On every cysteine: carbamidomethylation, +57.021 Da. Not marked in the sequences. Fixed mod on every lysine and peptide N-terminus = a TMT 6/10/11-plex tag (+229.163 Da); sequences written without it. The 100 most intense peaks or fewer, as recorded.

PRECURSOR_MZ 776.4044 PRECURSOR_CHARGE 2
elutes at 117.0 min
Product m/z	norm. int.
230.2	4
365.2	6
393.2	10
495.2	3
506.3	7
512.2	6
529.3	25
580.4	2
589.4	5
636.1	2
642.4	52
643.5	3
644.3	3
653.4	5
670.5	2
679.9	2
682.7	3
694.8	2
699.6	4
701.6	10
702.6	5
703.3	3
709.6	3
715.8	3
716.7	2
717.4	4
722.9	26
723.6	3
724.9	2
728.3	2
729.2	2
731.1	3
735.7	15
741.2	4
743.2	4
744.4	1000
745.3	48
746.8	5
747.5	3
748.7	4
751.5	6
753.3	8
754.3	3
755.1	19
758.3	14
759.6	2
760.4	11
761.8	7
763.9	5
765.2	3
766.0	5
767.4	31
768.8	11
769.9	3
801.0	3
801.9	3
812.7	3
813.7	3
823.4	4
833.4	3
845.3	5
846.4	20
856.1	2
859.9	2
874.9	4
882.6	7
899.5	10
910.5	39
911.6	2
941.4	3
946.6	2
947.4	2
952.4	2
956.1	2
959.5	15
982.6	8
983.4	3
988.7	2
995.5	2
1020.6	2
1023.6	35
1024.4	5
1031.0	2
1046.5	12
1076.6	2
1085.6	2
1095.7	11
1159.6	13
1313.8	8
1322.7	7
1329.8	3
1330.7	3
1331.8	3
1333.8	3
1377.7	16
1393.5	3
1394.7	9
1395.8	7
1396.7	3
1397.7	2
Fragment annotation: 642.4 is y5; 910.5 is b5; 1023.6 is b6; 767.4 is p-H2O++; 529.3 is y4; 1024.4 is b6 M+1; 643.5 is y5 M+1; 911.6 is b5 M+1
Rank 1: YLM[+15.9949]QELPQER 0.90
PTMs: oxidation on M3 | Calculated mass: 1550.7966 Da | Explained intensity: 11% | Cleavages seen: 2 of 9 | Protein match: Long-chain specific acyl-CoA dehydrogenase, mitochondrial (Acadl, P15650) | Protein's organism: Rattus norvegicus

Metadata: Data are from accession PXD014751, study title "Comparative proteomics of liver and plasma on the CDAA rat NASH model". organism=Rattus norvegicus. Sample details: strain: Han Wistar (RjHan:WI); time: 12 weeks on diet; diet: CDAA and CSAA animals mixed in one TMT plex. Digestion: trypsin. Setup: Orbitrap Fusion Lumos, CID. Fragment tolerance: 0.5 m/z.